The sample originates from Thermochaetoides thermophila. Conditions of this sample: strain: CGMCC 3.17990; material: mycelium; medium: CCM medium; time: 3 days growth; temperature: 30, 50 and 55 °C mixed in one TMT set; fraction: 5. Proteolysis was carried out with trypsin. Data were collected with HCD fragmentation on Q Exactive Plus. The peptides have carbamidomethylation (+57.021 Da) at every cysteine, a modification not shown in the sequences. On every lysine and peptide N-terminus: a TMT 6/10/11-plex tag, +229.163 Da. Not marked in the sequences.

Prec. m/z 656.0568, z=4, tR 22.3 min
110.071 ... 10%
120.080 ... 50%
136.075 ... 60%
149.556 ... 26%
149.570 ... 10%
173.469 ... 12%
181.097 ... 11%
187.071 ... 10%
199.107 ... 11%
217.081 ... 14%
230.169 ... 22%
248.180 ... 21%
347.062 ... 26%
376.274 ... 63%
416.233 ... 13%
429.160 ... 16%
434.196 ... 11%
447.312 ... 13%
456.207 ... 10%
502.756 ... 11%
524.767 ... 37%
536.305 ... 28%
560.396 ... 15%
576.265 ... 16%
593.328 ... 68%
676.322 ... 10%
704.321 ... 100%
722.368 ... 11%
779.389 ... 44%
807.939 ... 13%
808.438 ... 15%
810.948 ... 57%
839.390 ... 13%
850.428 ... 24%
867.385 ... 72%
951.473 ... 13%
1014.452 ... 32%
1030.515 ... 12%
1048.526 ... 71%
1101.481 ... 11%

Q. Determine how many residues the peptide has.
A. Length: 19 residues.

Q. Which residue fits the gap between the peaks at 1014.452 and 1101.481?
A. Gap: 87.029 | Match: serine (S) | Residue mass: 87.032

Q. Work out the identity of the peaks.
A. [(376.27, "y1 +K"), (536.31, "y2 +C"), (593.33, "y3 +G"), (722.37, "y4 +E"), (779.39, "y5 +G"), (850.43, "y6 +A"), (951.47, "y7 +T"), (1048.53, "y8 +P"), (524.77, "y8++"), (416.23, "b2 +GE"), (576.27, "b3 +C"), (704.32, "b4 +Q"), (867.39, "b5 +Y"), (1014.45, "b6 +F"), (1101.48, "b7 +S"), (1030.52, "y8-H2O"), (676.32, "a4"), (839.39, "a5"), (181.10, "int PT-H2O"), (187.07, "int GE"), (199.11, "int PT"), (217.08, "int SE"), (456.21, "int PTAGE"), (120.08, "Imm-F"), (136.08, "Imm-Y"), (230.17, "intact tag")]

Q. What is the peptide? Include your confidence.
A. GECQYFSEETIPTAGEGCK
Match confidence: strong

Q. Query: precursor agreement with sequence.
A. Calc. m/z 656.0621, error -8.0 ppm.

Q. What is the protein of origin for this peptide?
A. Mitochondrial genome maintenance protein MGM101 (CTHT_0044670, G0S960, Chaetomium thermophilum), residues 362 to 380.

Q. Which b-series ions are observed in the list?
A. b2, b3, b4, b5, b6 and b7.

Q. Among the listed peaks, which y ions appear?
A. y1, y2, y3, y4, y5, y6, y7 and y8.